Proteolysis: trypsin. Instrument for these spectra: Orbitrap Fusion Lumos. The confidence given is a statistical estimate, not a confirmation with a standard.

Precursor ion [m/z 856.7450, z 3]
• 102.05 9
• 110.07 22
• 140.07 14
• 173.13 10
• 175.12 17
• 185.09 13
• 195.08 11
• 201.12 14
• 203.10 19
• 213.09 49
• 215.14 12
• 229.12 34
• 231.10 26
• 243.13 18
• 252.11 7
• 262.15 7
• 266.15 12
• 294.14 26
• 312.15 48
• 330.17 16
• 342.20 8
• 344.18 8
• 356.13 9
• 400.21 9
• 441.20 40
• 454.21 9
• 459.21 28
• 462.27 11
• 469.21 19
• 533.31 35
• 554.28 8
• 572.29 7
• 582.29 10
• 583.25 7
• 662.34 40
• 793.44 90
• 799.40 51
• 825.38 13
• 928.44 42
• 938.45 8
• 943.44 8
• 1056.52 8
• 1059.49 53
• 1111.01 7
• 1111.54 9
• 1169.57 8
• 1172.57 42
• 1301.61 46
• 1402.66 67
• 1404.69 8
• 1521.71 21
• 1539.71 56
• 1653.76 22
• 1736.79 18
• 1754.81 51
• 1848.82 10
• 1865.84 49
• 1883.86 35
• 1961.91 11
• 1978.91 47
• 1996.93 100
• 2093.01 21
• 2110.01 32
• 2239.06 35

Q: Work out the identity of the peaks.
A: y1 at 175.12, y2 at 262.15, y4 at 462.27, y5 at 533.31, y6 at 662.34, y7 at 799.40, y7 2+ at 400.21, y8 at 928.44, y9 at 1059.49, y10 at 1172.57, y11 at 1301.61, y12 at 1402.66, y13 at 1539.71, y14 at 1653.76, y15 at 1754.81, y16 at 1883.86, y17 at 1996.93, y18 at 2110.01, y19 at 2239.06, y20 2+ at 1169.57, b2 at 231.10, b3 at 330.17, b4 at 459.21, b5 at 572.29, y13-H2O at 1521.71, y15-H2O at 1736.79, y16-H2O at 1865.84, y17-H2O at 1978.91, y18-NH3 at 2093.01, b2-H2O at 213.09, b3-H2O at 312.15, b4-H2O at 441.20, b5-H2O at 554.28, a1 at 102.05, a2 at 203.10, TV-CO internal at 173.13, TV internal at 201.12, EI-CO internal at 215.14, VE internal at 229.12, EI internal at 243.13, NH internal at 252.11, VEI internal at 342.20, LET internal at 344.18, imm H at 110.07

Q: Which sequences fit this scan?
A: ETVEILETNHTELMEHEASLSR
Confidence in the match: 99%
Alternative assignments: none in contention